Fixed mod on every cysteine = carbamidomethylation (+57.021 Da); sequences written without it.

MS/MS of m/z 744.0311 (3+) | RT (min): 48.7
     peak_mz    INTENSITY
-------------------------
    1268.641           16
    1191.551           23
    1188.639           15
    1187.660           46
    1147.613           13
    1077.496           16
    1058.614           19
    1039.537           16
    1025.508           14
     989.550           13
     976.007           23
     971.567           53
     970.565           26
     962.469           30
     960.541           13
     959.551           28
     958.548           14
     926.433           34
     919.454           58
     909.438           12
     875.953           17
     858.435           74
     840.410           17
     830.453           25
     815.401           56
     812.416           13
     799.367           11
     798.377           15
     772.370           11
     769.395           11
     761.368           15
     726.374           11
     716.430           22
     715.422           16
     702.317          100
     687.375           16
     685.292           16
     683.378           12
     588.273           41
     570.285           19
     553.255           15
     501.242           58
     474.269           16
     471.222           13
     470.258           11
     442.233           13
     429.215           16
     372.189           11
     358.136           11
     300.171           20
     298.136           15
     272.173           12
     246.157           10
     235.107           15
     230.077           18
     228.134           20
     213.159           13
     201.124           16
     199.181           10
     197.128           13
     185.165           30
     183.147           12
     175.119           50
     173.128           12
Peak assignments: y1 (175.119); y4 (501.242); y5 (588.273); y6 (702.317); y7 (815.401); y8 (962.469); y9 (1077.496); y10 (1191.551); b2 (213.159); b4 (442.233); b5 (570.285); b6 (683.378); b7 (812.416); b9 (1039.537); y6-17 (685.292); y7-17 (798.377); b5-17 (553.255); b8-17 (909.438); a2 (185.165); int(NDQ) (358.136); int(LENL) (470.258); int(LNDQ) (471.222)
Potential peptides:
1) VLNDQLENLNDFLNSPNDR (0.99)
Mods: none
Calculated mass: 2229.0662 Da
Error: +2.4 ppm
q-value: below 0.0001
Source protein: E3 ubiquitin-protein ligase TOM1 (TOM1, Q03280)
Protein positions: 806-824
Measured neutral mass: 2229.071 Da
Order taken from the database: V1-L2, N3-D4, N8-L9, P16-D18

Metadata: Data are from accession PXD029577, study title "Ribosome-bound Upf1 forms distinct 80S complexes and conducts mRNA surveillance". Species of origin: Saccharomyces cerevisiae. Experimental condition: method: Orbitrap Fusion Lumos, C-terminal FLAG tag dataset. The digesting enzyme was trypsin.